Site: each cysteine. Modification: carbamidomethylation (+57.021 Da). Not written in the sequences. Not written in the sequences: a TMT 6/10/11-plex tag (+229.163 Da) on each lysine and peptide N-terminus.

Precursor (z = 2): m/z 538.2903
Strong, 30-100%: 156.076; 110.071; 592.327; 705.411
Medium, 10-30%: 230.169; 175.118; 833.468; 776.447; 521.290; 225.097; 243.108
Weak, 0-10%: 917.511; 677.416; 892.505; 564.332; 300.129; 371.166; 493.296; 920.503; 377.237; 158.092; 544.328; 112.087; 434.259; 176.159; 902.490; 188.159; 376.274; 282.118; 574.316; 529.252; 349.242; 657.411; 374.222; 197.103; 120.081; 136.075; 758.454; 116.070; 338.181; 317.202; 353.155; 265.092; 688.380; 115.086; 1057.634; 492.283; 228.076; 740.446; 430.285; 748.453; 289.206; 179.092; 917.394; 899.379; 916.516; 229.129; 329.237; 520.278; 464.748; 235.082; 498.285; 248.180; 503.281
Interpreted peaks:
mz,ion
110.071,imm. H
120.081,imm. F
156.076,y1
225.097,y2-H2O
230.169,tag ion
243.108,y2
282.118,y3-H2O
300.129,y3
349.242,a1
353.155,y4-H2O
371.166,y4
377.237,b1
434.259,b2
493.296,a3
503.281,b3-H2O
521.290,b3
564.332,a4
574.316,b4-H2O
592.327,b4
677.416,a5
705.411,b5
748.453,a6
776.447,b6
833.468,b7
892.505,a8
902.490,b8-H2O
920.503,b8
Putative IDs:
- FGSAIAGSH, 99%
Molecular formula: C45[13C]4H75N12[15N]O14 | Theoretical neutral mass: 1074.5661 Da | Intensity explained: 81% | Bond coverage: 8 of 8 | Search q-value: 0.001 | Neutral mass: 1074.566 Da

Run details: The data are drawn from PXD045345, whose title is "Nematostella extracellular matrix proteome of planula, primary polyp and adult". The sample was taken from Nematostella vectensis. The proteins had been digested by trypsin. The mass spectrometer used for acquisition was Q Exactive.